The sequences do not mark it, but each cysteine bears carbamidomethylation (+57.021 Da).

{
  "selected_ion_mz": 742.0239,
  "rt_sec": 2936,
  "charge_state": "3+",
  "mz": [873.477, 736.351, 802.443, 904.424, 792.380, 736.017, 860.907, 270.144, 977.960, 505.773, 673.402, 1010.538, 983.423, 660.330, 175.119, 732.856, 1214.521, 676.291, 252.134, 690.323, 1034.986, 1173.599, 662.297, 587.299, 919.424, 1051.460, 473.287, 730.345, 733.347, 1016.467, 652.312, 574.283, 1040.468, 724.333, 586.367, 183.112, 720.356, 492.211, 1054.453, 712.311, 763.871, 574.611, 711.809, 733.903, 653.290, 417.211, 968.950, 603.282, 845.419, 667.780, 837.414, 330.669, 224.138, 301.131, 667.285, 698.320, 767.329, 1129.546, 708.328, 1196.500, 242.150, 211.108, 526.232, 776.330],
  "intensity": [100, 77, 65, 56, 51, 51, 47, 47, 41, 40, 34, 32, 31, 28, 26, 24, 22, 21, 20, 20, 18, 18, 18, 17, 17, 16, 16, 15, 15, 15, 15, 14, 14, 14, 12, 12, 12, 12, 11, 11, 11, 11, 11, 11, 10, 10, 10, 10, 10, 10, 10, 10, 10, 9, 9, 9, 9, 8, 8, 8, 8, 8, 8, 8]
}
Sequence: [+42.0106]-LNFSHGSHEYHAESIANIR
Conf.: 0.85
Chemical formula: C97H142N30O31
Monoisotopic mass: 2223.0457 Da
Backbone bonds with an ion: 15 of 18
Taxon: Mus musculus
Stretches of unproven order: H8-E9, A16-I18
Peak identities:
- y1, 175.119
- y4, 473.287
- y5, 586.367
- y6, 673.402
- y7, 802.443
- y8, 873.477
- y9, 1010.538
- y9²⁺, 505.773
- y10, 1173.599
- y10²⁺, 587.299
- y12²⁺, 720.356
- y13²⁺, 763.871
- y14²⁺, 792.380
- y15²⁺, 860.907
- y16²⁺, 904.424
- y16³⁺, 603.282
- y17²⁺, 977.960
- y17³⁺, 652.312
- y18²⁺, 1034.986
- y18³⁺, 690.323
- b2, 270.144
- b3, 417.211
- b6, 698.320
- b9, 1051.460
- b9²⁺, 526.232
- b10, 1214.521
- b11²⁺, 676.291
- b12²⁺, 711.809
- b13²⁺, 776.330
- b2-H2O, 252.134
- b10-H2O, 1196.500
- b11-H2O²⁺, 667.285
- b11-NH3²⁺, 667.780
- b13-H2O²⁺, 767.329
- b18-H2O²⁺, 1016.467
- a2, 242.150
- precursor-H2O³⁺, 736.017
- precursor-NH3³⁺, 736.351
- internal YH, 301.131
- b12²⁺+i, 712.311

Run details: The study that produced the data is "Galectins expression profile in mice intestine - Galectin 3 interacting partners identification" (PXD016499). The biological source of the sample is Mus musculus. Jejunum enterocyte lysates (Triton X-100/NP40); lactose-agarose pull-down with on-bead trypsin/LysC digestion, or Gal3-His Ni-NTA pull-down, SDS-PAGE band, in-gel digestion, StageTip desalting; nanoLC-MS/MS on Q Exactive HF-X or Orbitrap Fusion. Conditions of this sample: strain: C57BL/6; material: jejunum enterocytes. The protein sample was treated with trypsin for digestion. The technique used to fragment the peptides was HCD.